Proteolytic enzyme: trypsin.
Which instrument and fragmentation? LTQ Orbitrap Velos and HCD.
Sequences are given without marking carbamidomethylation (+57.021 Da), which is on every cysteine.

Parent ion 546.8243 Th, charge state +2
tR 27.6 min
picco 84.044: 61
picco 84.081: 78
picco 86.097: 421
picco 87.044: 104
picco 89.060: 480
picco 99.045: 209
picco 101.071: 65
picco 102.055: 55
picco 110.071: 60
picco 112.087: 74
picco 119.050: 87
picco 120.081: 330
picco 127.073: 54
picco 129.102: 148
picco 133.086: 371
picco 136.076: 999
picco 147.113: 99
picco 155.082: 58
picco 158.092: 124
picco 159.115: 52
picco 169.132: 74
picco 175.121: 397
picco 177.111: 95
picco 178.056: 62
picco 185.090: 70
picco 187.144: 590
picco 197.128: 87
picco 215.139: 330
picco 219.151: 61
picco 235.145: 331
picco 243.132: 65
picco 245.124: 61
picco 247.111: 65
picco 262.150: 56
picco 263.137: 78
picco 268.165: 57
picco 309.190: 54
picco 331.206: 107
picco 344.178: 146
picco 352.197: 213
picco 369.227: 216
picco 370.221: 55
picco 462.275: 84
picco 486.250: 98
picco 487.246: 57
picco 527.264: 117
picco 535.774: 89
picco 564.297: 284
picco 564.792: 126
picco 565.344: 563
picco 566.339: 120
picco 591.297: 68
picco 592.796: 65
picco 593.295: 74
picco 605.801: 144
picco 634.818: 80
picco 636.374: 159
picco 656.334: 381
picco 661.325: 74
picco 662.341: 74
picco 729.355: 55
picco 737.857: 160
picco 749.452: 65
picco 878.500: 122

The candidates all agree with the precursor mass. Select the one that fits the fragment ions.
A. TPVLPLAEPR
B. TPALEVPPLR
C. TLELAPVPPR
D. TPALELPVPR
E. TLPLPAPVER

The answer is C. Match counts for b and y ions: 1 for A, 1 for B, 7 for C, 1 for D and 3 for E.

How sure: near certain
Assignments:
| m/z | ion |
|---|---|
| 187.144 | a2 |
| 565.344 | y5 |
| 86.097 | immonium L/I |
| 175.121 | y1 |
| 215.139 | b2 |
| 369.227 | y3 |
| 352.197 | y3-17 |
| 636.374 | y6 |
| 344.178 | b3 |
| 158.092 | y1-17 |
| 878.500 | y8 |
| 197.128 | b2-18 |
| 112.087 | immonium R-17 |
| 84.044 | immonium E-18 |
| 268.165 | internal APV |
| 102.055 | immonium E |